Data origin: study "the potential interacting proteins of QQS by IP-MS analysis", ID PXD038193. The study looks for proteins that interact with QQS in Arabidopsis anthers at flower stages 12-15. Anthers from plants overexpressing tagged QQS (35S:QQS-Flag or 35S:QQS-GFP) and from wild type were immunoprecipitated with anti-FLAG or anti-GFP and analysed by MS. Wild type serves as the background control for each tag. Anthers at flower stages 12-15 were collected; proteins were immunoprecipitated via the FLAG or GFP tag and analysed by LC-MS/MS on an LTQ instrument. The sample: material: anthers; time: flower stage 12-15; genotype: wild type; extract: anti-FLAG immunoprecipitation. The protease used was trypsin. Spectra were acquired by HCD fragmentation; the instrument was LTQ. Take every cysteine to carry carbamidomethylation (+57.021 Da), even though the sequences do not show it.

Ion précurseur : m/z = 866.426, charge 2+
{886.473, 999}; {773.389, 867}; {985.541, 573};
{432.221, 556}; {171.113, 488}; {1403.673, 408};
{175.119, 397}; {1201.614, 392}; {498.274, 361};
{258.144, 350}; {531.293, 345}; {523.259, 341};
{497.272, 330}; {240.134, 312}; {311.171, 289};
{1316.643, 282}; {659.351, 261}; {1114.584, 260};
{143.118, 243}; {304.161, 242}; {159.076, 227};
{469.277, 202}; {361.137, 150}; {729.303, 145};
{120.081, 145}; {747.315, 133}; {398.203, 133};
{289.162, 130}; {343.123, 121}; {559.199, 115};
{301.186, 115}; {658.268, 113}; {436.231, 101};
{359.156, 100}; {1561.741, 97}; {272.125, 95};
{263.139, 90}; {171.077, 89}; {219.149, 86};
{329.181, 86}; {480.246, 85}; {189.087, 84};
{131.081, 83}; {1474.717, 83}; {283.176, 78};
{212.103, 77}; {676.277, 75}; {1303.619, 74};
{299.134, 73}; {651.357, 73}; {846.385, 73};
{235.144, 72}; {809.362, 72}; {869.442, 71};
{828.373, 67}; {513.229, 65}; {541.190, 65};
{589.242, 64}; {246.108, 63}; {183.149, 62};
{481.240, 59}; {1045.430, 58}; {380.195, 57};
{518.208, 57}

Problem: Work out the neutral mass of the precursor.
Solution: 1730.837 Da, from (m/z − 1.00728) × 2.

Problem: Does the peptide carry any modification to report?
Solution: None to report.

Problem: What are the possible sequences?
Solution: VASASDSEVLNQVQER
Confidence: 0.99

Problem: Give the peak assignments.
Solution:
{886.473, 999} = y7; {773.389, 867} = y6; {985.541, 573} = y8;
{432.221, 556} = y3; {171.113, 488} = b2; {1403.673, 408} = y12;
{175.119, 397} = y1; {1201.614, 392} = y10; {498.274, 361} = none;
{258.144, 350} = b3; {531.293, 345} = y4; {523.259, 341} = none;
{497.272, 330} = none; {240.134, 312} = b3-H2O; {311.171, 289} = b4-H2O;
{1316.643, 282} = y11; {659.351, 261} = y5; {1114.584, 260} = y9;
{143.118, 243} = a2; {304.161, 242} = y2; {159.076, 227} = int. AS;
{469.277, 202} = none; {361.137, 150} = int. SASD; {729.303, 145} = b8-H2O;
{120.081, 145} = none; {747.315, 133} = b8; {398.203, 133} = b5-H2O;
{289.162, 130} = none; {343.123, 121} = none; {559.199, 115} = none;
{301.186, 115} = a4; {658.268, 113} = none; {436.231, 101} = none;
{359.156, 100} = none; {1561.741, 97} = y14; {272.125, 95} = none;
{263.139, 90} = none; {171.077, 89} = none; {219.149, 86} = none;
{329.181, 86} = b4; {480.246, 85} = none; {189.087, 84} = none;
{131.081, 83} = int. AS-CO; {1474.717, 83} = y13; {283.176, 78} = none;
{212.103, 77} = none; {676.277, 75} = none; {1303.619, 74} = none;
{299.134, 73} = none; {651.357, 73} = none; {846.385, 73} = b9;
{235.144, 72} = none; {809.362, 72} = none; {869.442, 71} = y7-NH3;
{828.373, 67} = b9-H2O; {513.229, 65} = b6-H2O; {541.190, 65} = none;
{589.242, 64} = none; {246.108, 63} = int. SAS; {183.149, 62} = none;
{481.240, 59} = none; {1045.430, 58} = none; {380.195, 57} = none;
{518.208, 57} = none

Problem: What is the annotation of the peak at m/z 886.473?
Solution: mz=886.473; ion=y7; description=the last 7 residues (LNQVQER), charge 1+

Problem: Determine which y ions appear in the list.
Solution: y1, y2, y3, y4, y5, y6, y7, y8, y9, y10, y11, y12, y13 and y14.

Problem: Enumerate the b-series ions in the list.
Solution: b2, b3, b4, b8 and b9.

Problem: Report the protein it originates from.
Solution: DEAD-box ATP-dependent RNA helicase 56 (RH56, Q9LFN6), residues 392 to 407 (other genes whose proteins hold it: 7).